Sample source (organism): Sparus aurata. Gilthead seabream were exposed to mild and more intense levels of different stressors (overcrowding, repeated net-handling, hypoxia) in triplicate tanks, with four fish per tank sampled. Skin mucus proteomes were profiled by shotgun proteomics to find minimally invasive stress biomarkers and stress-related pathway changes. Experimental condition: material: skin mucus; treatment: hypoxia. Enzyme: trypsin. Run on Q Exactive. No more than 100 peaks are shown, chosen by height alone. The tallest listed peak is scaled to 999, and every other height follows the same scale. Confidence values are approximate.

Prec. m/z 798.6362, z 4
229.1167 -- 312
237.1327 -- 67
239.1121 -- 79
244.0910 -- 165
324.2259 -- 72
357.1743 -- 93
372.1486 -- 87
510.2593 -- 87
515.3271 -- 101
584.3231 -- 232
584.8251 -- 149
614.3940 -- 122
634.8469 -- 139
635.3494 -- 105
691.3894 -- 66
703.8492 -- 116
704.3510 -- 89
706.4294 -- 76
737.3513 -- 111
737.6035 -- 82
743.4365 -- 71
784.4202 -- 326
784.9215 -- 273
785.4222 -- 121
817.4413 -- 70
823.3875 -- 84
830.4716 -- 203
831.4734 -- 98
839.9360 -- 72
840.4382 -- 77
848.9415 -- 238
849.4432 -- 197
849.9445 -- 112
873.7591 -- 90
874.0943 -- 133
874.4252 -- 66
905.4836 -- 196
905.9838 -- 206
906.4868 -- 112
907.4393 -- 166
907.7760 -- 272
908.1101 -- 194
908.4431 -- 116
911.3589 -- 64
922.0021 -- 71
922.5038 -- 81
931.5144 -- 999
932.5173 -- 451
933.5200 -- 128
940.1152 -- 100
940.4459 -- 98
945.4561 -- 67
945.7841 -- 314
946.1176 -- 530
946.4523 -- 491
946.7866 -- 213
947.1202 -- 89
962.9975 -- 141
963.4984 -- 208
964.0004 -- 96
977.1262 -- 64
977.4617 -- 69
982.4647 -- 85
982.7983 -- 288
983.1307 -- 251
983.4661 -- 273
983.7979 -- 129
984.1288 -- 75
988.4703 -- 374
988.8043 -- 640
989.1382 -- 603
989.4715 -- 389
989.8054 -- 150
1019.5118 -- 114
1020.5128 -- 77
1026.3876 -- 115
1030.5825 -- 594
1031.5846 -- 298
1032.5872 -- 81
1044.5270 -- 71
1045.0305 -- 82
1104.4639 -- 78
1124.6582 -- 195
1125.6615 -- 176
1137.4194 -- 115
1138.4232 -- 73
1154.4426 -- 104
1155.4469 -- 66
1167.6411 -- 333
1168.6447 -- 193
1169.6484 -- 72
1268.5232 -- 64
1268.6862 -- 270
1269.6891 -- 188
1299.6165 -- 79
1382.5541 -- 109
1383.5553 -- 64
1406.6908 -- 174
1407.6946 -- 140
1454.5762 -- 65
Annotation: y4 = 515.3271, y5 +V = 614.3940, y6 +E = 743.4365, y7 +S = 830.4716, y8 +T = 931.5144, y9 +V = 1030.5825, y10 +H = 1167.6411, y10^2 = 584.3231, y11 +T = 1268.6862, y11^2 = 634.8469, y12^2 +I = 691.3894, y14^2 +GE = 784.4202, y15^2 +E = 848.9415, y16^2 +L = 905.4836, y17^2 +D = 962.9975, y18^2 +Y = 1044.5270, y22^3 = 873.7591, y23^3 +T = 907.4393, y24^3 +D = 945.7841, y25^3 +Q = 988.4703, b2 +DI = 229.1167, b3 +Q = 357.1743, b9 = 1104.4639, b11 +YD = 1382.5541, y15-18^2 = 839.9360, int(HV) = 237.1327, int(TH) = 239.1121, int(QD) = 244.0910, y10^2+i = 584.8251, y11^2+i = 635.3494, y14^2+i = 784.9215, y14^2+2i = 785.4222, y7+i = 831.4734, y15-18^2+i = 840.4382, y15^2+i = 849.4432, y15^2+2i = 849.9445, y22^3+i = 874.0943, y22^3+2i = 874.4252, y16^2+i = 905.9838, y16^2+2i = 906.4868, y23^3+i = 907.7760, y23^3+2i = 908.1101, y23^3+3i = 908.4431, y8+i = 932.5173, y8+2i = 933.5200, y24^3+i = 946.1176, y24^3+2i = 946.4523, y24^3+3i = 946.7866, y17^2+i = 963.4984, y17^2+2i = 964.0004, y25^3+i = 988.8043, y25^3+2i = 989.1382, y25^3+3i = 989.4715, y9+i = 1031.5846, y9+2i = 1032.5872, y18^2+i = 1045.0305, y10+i = 1168.6447, y10+2i = 1169.6484, y11+i = 1269.6891, b11+i = 1383.5553
Match: DIQDTSRQC[Carbamidomethyl]YDLEGEITHVTSEVNILR
ID confidence: 99%
Other contenders: none in contention
PTMs: carbamidomethylation on C9
Molecular formula: C133H215N39O50S
Precursor mass error: -1.4 ppm
Cleavages seen: 18 of 26
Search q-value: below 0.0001
Protein: Envoplakin a (evpla, A0A671YGU6)
Species: Sparus aurata